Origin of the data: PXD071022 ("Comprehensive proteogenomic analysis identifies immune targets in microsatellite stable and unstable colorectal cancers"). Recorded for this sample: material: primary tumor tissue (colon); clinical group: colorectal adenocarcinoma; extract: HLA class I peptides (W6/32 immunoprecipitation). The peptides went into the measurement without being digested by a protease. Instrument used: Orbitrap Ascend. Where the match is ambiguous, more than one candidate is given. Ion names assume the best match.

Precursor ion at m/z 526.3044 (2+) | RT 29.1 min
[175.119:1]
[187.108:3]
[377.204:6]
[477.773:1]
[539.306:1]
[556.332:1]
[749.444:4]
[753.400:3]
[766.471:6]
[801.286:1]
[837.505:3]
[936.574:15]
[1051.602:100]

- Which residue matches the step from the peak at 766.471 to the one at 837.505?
  The observed gap, 71.034, agrees with the residue mass of alanine (A), 71.037.

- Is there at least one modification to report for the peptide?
  The answer is no.

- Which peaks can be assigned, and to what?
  [(175.119, "y1"), (187.108, "a2"), (539.306, "y4-NH3"), (556.332, "y4"), (749.444, "y6-NH3"), (766.471, "y6"), (837.505, "y7"), (936.574, "y8"), (1051.602, "parent")]

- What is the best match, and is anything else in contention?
  DVAPLPQRR - 0.99

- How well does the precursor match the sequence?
  The calculated m/z comes out at 526.3040, for an error of +0.8 ppm.

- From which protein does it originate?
  Envoplakin (EVPL, Q92817), residues 401 to 409.

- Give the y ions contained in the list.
  y1, y4, y6, y7 and y8.

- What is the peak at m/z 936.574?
  The ion y8 accounts for m/z 936.574: the last 8 residues (VAPLPQRR), charge 1+.